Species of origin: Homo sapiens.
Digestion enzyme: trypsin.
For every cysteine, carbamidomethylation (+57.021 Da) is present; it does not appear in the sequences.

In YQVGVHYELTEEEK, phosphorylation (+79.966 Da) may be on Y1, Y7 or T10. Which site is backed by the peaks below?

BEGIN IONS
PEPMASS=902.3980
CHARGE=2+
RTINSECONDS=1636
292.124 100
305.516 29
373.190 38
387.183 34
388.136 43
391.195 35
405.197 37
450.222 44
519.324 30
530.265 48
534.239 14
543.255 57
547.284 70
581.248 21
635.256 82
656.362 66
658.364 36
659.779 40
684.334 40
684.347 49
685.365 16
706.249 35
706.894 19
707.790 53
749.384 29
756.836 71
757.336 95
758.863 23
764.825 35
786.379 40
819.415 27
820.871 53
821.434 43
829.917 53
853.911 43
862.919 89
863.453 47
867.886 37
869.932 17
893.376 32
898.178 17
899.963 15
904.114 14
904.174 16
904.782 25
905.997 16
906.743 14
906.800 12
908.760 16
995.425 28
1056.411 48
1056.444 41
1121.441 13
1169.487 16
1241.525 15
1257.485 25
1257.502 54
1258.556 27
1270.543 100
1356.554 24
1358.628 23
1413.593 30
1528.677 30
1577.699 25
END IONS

What is seen for b8 at 1056.411 and b9 at 1169.487 fits Y7 and does not fit T10. Modification at Y7 explains b2 at 292.124, b5 at 547.284 and y12++ at 756.836; modification at Y1 does not. The site of modification is Y7; the peptide is YQVGVHY[Phospho]ELTEEEK.

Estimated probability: 99%
Peak assignments:
292.12,b2
1270.54,b10
757.34,y12++ M+1
756.84,y12++
547.28,b5
1257.50,y9
820.87,y13++
684.35,b6
530.27,b5-NH3
1056.41,b8
388.14,EEE internal
373.19,b3-H2O
405.20,y3
391.20,b3
764.83,b12++
387.18,y3-H2O
893.38,parent-H2O++
1413.59,y11
1356.55,y10
1169.49,b9
534.24,y4